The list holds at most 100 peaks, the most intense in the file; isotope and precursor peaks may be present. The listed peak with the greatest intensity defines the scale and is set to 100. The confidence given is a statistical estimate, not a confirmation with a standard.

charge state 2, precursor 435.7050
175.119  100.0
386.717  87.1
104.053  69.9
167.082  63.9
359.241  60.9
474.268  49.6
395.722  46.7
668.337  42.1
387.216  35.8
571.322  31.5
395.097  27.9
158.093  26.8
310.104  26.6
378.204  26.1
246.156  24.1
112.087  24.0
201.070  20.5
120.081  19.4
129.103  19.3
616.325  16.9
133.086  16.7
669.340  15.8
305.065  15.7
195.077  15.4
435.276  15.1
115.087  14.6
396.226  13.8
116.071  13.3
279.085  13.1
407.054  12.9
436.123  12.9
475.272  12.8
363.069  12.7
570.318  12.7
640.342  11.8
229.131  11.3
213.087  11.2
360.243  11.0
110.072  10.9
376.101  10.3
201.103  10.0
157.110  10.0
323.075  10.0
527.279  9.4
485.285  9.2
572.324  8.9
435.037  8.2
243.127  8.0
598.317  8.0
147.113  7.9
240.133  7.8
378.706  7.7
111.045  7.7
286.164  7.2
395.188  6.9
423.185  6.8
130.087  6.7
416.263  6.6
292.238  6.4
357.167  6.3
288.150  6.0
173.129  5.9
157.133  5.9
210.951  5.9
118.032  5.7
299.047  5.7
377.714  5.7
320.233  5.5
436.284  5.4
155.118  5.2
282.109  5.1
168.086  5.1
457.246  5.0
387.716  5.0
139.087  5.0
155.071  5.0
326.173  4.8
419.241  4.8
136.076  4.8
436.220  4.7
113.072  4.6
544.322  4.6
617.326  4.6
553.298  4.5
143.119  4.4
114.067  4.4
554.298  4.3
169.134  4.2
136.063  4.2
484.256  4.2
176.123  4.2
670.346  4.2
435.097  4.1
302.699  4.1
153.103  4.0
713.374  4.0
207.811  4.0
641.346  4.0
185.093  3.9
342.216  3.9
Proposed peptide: RMS(+79.97)LGAR
How sure: near certain
Modified residues: phosphorylation on S3; Monoisotopic mass: 869.3943 Da; Precursor error: +1.3 ppm; Share of listed intensity explained: 32%; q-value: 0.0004; From protein: Uncharacterized protein (NCU02526, Q7SHT7); Organism: Neurospora crassa; Measured neutral mass: 869.395 Da
Fragment ions: 104.053 immonium M, 112.087 immonium R-NH3, 157.110 y1-H2O, 158.093 y1-NH3, 175.119 y1, 176.123 y1 13C, 229.131 y2-NH3, 246.156 y2, 288.150 b2, 386.717 p-H3PO4++, 387.216 p-H3PO4++ 13C, 387.716 p-H3PO4++ 13C2, 416.263 y4, 485.285 y5-H3PO4, 527.279 b5-H3PO4, 598.317 b6-H3PO4, 616.325 y6-H3PO4, 617.326 y6-H3PO4 13C

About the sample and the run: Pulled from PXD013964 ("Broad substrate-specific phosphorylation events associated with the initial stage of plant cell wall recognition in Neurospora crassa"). Species sampled: Neurospora crassa. Sample conditions: strain: FGSC 2489; genotype: wild type; medium: Vogel's salts, pre-grown on 2% sucrose; treatment: D-galacturonic acid + L-rhamnose; dose: 1 mM each; time: 2 minute; extract: IMAC phosphopeptide enrichment. Proteolytic enzyme: trypsin. The data come from Q Exactive.